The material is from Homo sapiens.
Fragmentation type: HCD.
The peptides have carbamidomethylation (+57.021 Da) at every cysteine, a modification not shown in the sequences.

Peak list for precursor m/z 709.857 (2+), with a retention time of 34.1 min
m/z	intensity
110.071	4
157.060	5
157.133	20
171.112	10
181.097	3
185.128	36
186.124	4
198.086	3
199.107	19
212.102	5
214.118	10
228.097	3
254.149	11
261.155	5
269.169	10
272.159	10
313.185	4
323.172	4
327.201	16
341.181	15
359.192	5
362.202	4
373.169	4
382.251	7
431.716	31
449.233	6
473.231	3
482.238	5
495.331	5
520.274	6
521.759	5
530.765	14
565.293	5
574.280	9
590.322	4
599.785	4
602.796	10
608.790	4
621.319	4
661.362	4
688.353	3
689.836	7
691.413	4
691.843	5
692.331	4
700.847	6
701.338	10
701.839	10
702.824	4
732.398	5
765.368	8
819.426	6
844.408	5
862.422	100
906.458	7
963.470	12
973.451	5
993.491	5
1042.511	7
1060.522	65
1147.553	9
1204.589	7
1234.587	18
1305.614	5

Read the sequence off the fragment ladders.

A precursor at m/z 709.857 with charge 2+ means a neutral mass of 1417.699 Da.

Start at 19.018 (water plus a proton) and follow the y series from the C-terminus:
y? 261.155: +242.137 = possibly E + L/I, or K + N (order not shown)
y? 362.202: +101.047 = T
y? 449.233: +87.031 = S
y? 520.274: +71.041 = A
y? 621.319: +101.045 = T
y? 765.368: +144.049 = possibly G + S (order not shown)
y? 862.422: +97.054 = P
y? 963.470: +101.048 = T
y? 1060.522: +97.052 = P
y? 1147.553: +87.031 = S
y? 1234.587: +87.034 = S
y? 1305.614: +71.027 = A
End of the y ladder to MH+: 113.09 = L/I

b fragments, read from the N-terminus, starting with one proton (1.007):
b2 185.128: +184.121 = possibly A + L/I (order not shown)
b3 272.159: +87.031 = S
b4 359.192: +87.033 = S

Combined: LASSPTP(144.049 Da)TAST(242.137 Da). These steps give only the mass of each gap. L is written for L/I.

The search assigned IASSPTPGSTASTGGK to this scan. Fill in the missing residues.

GS accounts for the 144.049 gap (calc. 144.053).
GGK accounts for the 242.137 gap (calc. 242.138).
Calculated mass 1417.705 Da; observed 1417.699 Da.

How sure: 99%
Annotation: 157.133 (a2), 171.112 (internal PT-CO), 181.097 (internal PT-H2O), 185.128 (b2), 186.124 (y2-H2O), 199.107 (internal PT), 254.149 (b3-H2O), 261.155 (y3), 272.159 (b3), 341.181 (b4-H2O), 359.192 (b4), 362.202 (y4), 373.169 (internal SSPT), 431.716 (y10²⁺), 449.233 (y5), 473.231 (y11-H2O²⁺), 482.238 (y11²⁺), 520.274 (y6), 521.759 (y12-H2O²⁺), 530.765 (y12²⁺), 574.280 (y13²⁺), 608.790 (y14-H2O²⁺), 621.319 (y7), 700.847 (p-H2O²⁺), 701.338 (p-NH3²⁺), 701.839 (p-NH3²⁺ iso1), 765.368 (y9), 844.408 (y10-H2O), 862.422 (y10), 963.470 (y11), 1042.511 (y12-H2O), 1060.522 (y12), 1147.553 (y13), 1234.587 (y14), 1305.614 (y15)